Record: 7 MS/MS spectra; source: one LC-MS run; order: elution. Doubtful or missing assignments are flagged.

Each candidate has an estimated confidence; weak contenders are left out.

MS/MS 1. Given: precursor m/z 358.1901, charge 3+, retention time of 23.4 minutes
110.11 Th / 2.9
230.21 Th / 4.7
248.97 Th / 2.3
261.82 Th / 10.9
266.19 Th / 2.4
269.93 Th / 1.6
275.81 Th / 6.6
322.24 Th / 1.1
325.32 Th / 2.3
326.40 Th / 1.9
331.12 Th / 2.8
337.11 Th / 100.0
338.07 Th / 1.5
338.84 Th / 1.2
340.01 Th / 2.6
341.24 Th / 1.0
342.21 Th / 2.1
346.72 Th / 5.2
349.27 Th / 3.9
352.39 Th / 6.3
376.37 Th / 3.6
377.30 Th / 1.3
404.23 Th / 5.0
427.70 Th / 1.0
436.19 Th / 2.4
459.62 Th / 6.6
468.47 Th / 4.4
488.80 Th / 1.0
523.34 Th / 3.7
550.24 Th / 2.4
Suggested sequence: not identified
Measured neutral mass: 1071.548 Da

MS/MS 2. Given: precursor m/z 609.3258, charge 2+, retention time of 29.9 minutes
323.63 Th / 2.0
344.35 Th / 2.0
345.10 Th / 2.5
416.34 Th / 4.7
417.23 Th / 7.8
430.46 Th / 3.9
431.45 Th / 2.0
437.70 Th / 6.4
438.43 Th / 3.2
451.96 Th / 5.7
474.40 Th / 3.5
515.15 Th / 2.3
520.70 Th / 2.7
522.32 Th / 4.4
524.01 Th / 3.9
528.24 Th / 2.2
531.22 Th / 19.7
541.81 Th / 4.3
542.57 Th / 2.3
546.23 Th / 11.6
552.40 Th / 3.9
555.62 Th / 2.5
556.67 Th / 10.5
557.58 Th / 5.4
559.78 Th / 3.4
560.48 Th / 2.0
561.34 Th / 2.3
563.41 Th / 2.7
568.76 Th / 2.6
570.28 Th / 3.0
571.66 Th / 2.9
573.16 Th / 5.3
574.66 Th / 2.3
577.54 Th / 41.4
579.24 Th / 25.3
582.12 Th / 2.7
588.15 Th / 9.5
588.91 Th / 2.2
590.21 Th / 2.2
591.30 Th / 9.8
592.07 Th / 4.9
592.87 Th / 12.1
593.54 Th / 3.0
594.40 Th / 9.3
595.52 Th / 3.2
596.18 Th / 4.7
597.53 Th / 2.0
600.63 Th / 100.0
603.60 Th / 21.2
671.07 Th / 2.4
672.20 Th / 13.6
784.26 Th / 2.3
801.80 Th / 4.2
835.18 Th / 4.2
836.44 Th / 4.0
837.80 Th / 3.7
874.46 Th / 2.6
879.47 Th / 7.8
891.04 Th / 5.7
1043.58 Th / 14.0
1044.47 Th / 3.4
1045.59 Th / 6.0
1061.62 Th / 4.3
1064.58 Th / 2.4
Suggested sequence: [+229.1629]-NGRDELER 0.40
Measured neutral mass: 1216.637 Da
Fragment ions: {"b1": 344.35, "y3": 417.23, "y4-H2O": 528.24, "y4": 546.23, "precursor-H2O^2": 600.63, "b4": 672.20, "y7": 874.46, "b7": 1043.58, "b7 13C": 1044.47}

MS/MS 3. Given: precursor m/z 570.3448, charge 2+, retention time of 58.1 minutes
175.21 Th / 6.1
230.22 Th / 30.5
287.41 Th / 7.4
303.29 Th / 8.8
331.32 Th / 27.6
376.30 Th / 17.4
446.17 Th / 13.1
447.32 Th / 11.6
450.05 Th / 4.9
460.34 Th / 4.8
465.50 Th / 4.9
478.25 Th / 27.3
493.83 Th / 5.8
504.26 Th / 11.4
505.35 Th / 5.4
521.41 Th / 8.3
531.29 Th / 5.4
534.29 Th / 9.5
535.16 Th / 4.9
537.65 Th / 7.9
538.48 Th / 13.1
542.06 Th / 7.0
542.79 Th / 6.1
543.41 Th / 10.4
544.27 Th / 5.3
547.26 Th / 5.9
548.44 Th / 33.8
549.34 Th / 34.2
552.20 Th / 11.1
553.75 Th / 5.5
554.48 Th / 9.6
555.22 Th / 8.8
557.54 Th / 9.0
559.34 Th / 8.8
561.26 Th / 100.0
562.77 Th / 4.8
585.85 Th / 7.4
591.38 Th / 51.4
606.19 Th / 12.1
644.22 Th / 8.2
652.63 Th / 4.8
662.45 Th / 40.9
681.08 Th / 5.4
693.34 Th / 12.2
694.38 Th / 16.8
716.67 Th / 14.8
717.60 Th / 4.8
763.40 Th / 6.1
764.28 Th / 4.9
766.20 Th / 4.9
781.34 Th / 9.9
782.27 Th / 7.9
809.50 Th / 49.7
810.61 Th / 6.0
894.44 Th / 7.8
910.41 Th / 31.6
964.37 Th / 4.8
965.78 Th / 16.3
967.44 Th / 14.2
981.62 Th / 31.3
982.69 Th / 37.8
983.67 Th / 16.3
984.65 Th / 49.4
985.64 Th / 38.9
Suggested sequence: [+229.1629]-TFAGSAK[+229.1629] 0.90
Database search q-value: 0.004 | Measured neutral mass: 1138.675 Da
Fragment ions: {"a1": 303.29, "b1": 331.32, "y1": 376.30, "y2": 447.32, "b2-H2O": 460.34, "b2": 478.25, "a3": 521.41, "b3-H2O": 531.29, "y3": 534.29, "b3": 549.34, "precursor-H2O^2": 561.26, "y4": 591.38, "y5": 662.45, "b5": 693.34, "y6": 809.50, "y6 13C": 810.61}

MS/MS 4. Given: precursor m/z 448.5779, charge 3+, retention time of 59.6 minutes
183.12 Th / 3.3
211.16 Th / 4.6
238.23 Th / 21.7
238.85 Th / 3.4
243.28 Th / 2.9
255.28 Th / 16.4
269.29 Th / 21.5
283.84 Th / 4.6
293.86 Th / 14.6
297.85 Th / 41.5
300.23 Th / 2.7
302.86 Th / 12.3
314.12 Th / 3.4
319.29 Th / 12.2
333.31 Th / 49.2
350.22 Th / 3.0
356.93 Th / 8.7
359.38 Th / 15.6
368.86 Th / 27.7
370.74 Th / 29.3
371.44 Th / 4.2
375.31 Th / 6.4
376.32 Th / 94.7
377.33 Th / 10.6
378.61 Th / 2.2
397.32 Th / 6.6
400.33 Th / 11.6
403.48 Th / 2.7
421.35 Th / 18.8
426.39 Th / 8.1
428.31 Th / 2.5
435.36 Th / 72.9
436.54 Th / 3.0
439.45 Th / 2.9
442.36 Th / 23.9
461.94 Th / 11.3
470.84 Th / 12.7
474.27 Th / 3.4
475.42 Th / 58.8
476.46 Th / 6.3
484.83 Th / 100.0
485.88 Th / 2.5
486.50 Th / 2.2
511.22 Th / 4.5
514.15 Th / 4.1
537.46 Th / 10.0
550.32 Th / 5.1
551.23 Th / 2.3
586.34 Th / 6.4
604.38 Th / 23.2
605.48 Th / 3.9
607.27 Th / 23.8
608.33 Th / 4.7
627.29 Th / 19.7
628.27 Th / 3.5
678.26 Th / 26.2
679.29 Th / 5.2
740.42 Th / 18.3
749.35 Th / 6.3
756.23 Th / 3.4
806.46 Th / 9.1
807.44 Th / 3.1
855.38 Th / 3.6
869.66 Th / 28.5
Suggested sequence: [+42.0106]-MEPRSPEVK[+229.1629] 0.35
Measured neutral mass: 1342.712 Da
Fragment ions: {"y2^2": 238.23, "y1-NH3": 359.38, "b6^2": 370.74, "y1": 376.32, "y1 13C": 377.33, "b3": 400.33, "b7-H2O^2": 426.39, "b7^2": 435.36, "y2": 475.42, "y2 13C": 476.46, "b8^2": 484.83, "y3": 604.38, "y3 13C": 605.48, "b6": 740.42}

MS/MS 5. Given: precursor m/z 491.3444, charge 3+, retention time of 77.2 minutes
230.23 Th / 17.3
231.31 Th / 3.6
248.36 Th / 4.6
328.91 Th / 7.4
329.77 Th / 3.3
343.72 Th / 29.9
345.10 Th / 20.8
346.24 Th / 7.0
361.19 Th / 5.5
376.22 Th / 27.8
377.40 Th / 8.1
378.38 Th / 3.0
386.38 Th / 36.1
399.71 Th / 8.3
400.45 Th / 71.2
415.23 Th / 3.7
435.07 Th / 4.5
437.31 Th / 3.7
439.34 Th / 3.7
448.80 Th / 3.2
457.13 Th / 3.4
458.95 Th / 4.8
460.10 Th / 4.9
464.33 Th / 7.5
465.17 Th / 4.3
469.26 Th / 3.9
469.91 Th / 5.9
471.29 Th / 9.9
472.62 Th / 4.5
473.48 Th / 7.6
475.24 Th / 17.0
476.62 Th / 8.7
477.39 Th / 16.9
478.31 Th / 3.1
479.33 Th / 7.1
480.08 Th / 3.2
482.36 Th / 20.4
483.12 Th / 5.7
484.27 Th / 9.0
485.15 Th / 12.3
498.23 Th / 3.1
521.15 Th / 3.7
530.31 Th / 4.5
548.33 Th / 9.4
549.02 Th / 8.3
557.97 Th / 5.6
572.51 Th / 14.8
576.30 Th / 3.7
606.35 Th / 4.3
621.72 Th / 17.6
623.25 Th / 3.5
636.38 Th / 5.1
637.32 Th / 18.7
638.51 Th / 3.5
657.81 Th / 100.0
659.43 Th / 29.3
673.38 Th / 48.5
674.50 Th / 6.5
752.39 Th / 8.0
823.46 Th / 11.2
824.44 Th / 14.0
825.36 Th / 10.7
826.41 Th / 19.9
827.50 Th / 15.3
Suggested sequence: [+229.1629]-VK[+229.1629]IPVTK[+229.1629] 0.85
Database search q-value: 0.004 | Protein's organism: Paratrimastix pyriformis | Measured neutral mass: 1471.011 Da
Fragment ions: {"b2^2": 343.72, "y1": 376.22, "y1 13C": 377.40, "b3^2": 400.45, "b4^2": 448.80, "y2": 477.39, "y2 13C": 478.31, "b6^2": 549.02, "y6^2": 572.51, "y3": 576.30, "y4": 673.38, "y4 13C": 674.50}

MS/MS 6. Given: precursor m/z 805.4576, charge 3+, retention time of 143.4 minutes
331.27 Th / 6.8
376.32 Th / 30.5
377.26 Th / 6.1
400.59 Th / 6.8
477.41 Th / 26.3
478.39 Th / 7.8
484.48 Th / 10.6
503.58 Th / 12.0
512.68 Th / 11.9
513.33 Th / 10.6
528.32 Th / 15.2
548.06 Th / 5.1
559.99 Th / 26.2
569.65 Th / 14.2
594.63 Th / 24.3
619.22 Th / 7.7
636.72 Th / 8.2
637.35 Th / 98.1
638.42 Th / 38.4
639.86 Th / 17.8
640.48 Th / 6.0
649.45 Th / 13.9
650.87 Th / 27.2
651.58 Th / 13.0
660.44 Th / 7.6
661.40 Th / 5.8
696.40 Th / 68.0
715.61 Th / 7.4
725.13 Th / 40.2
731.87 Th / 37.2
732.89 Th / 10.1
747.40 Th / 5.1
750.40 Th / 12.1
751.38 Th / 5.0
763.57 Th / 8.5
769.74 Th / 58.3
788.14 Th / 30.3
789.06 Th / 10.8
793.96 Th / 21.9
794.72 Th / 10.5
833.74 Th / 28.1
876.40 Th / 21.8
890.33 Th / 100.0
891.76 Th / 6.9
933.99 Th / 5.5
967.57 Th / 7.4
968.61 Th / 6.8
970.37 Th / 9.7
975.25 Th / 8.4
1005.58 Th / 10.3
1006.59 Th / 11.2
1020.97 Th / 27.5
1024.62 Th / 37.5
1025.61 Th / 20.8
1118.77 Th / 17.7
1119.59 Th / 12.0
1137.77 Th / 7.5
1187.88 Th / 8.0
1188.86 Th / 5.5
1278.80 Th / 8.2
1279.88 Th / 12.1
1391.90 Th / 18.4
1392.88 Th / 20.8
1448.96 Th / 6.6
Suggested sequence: unassigned
Measured neutral mass: 2413.351 Da

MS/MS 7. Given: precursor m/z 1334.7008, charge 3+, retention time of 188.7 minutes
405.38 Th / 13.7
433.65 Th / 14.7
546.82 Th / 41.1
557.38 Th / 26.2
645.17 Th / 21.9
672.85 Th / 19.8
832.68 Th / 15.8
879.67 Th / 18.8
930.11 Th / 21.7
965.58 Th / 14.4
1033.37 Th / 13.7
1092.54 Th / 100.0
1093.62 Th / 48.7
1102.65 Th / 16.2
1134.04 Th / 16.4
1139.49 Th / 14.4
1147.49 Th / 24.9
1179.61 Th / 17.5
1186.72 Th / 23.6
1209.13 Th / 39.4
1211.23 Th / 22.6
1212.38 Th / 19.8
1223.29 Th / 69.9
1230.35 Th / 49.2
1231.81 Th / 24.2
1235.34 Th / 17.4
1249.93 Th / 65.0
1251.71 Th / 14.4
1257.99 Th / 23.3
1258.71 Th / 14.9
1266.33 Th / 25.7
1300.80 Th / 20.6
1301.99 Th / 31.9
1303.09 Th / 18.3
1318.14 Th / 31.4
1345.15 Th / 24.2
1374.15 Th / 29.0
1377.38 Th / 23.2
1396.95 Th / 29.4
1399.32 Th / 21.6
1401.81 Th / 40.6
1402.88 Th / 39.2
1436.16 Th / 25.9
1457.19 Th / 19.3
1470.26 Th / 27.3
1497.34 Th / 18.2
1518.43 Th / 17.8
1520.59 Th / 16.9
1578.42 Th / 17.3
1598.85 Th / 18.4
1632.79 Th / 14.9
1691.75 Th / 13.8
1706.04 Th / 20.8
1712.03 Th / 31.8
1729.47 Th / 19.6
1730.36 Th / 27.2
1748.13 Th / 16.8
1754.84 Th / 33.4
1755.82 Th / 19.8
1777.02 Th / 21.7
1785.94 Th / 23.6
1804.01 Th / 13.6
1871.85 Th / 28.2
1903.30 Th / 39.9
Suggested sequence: [+229.1629]-GILDYTAEPIVSSDIVGC[+57.0215]QASSIFDGLSTMVIGK[+229.1629] 0.90
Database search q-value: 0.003 | Protein's organism: Paratrimastix pyriformis | Measured neutral mass: 4001.081 Da
Fragment ions: {"y2": 433.65, "y3 or b8^2": 546.82, "b8": 1092.54, "b8 13C": 1093.62, "y10-H2O": 1231.81, "y10": 1249.93, "y22^2": 1257.99, "b24^2": 1377.38, "y11": 1396.95, "b11": 1401.81, "b11 13C": 1402.88, "y27^2": 1520.59, "y15": 1754.84, "y15 13C": 1755.82, "b15": 1804.01, "b16": 1903.30}

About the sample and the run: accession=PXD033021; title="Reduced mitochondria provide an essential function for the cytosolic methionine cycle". Species: Paratrimastix pyriformis. Experimental condition: material: cells; tmt channels: differential centrifugation subcellular fractions (LOPIT). The sample was digested using trypsin. Recorded with CID fragmentation (instrument: Orbitrap Fusion). The fragment scans are low resolution (about ±0.5 m/z).